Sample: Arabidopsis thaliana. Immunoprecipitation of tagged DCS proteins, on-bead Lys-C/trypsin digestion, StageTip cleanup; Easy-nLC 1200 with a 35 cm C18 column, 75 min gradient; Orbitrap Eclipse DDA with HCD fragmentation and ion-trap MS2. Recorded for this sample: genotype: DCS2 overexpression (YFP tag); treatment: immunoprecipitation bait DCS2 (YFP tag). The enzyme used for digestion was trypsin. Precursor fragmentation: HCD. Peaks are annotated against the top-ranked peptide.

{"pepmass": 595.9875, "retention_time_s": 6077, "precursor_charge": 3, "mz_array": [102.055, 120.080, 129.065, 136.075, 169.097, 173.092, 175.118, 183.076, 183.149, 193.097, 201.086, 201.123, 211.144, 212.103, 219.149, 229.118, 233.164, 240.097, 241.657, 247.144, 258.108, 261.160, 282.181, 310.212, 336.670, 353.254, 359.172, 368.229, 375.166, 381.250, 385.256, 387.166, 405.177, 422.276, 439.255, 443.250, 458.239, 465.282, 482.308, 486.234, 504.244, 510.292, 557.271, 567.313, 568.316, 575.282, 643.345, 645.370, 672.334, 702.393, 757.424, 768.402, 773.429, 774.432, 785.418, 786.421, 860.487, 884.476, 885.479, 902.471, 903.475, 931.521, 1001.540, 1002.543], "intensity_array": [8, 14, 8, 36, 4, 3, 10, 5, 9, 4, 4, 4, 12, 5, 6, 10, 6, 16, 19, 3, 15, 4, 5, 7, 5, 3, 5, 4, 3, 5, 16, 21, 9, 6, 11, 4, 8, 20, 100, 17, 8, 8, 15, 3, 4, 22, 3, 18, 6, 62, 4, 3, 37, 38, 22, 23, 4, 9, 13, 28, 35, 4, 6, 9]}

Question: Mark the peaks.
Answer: y1 +R (175.118), y3 +PL (385.256), y4 +P (482.308), y4^2 (241.657), y5 +Y (645.370), y6 +G (702.393), y7 +A (773.429), y8 +E (902.471), y9 +V (1001.540), y14^3 (510.292), b2 +EQ (258.108), b3 +F (405.177), b4 +V (504.244), b5 +A (575.282), b6 +P (672.334), b7 +L (785.418), y3-NH3 (368.229), y4-NH3 (465.282), b2-H2O (240.097), b3-H2O (387.166), b4-H2O (486.234), b5-H2O (557.271), a1 (102.055), a7 (757.424), internal-AG (129.065), internal-AP (169.097), internal-EA-CO (173.092), internal-EA-H2O (183.076), internal-PL-CO (183.149), internal-EA (201.086), internal-VE-CO (201.123), internal-PL (211.144), internal-FV-CO (219.149), internal-VE (229.118), internal-FV (247.144), internal-APL (282.181), internal-PLV (310.212), internal-VAPL (381.250), internal-PLVE (439.255), internal-PLVEAG (567.313), Imm-F (120.080), Imm-Y (136.075), b7 isotope (786.421)

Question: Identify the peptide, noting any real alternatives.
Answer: EQFVAPLVEAGYPPLR (99%)